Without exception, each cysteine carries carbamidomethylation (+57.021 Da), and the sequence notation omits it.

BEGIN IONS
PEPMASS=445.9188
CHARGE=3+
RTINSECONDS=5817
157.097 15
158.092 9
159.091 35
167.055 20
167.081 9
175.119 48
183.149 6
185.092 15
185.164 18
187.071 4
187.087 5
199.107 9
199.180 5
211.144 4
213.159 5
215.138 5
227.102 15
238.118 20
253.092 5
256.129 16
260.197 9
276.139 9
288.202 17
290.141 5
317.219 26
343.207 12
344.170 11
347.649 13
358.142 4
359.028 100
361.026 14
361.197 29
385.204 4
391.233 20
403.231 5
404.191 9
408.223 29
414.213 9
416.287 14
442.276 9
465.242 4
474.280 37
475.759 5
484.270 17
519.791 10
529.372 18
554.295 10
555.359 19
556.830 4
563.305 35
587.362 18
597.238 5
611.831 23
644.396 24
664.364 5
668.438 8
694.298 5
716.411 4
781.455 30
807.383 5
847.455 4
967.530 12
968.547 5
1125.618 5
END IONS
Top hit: IPSAWHDLVGLK
Chance of being right: 99%
PTMs: none
Formula: C63H98N16O16
Monoisotopic mass: 1334.7347 Da
Precursor mass error: -0.1 ppm
Backbone bonds with an ion: 10 of 11
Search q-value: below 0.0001
Source protein: Amidase family protein (SPO3418, Q5LMZ4)
Residues: 182-193
Species: Ruegeria pomeroyi
Marked peaks:
* 159.091 = immonium W
* 183.149 = a2
* 211.144 = b2
* 238.118 = internal PSA-H2O
* 256.129 = internal PSA
* 260.197 = y2
* 317.219 = y3
* 391.233 = y7^2+
* 404.191 = b7^2+
* 408.223 = y11^3+
* 416.287 = y4
* 465.242 = internal HDLV
* 475.759 = y8-NH3^2+
* 484.270 = y8^2+
* 519.791 = y9^2+
* 529.372 = y5
* 554.295 = y10-H2O^2+
* 563.305 = y10^2+
* 611.831 = y11^2+
* 644.396 = y6
* 694.298 = internal PSAWHD
* 781.455 = y7
* 807.383 = b7
* 967.530 = y8
* 1125.618 = y10

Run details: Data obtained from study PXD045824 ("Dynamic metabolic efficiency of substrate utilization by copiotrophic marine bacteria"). Organisms in this study: Alteromonas macleodii and Ruegeria pomeroyi DSS-3. Sample conditions: strain: DSS-3; material: cells; medium: acetate. enzyme=trypsin. The spectra were recorded on Orbitrap Fusion.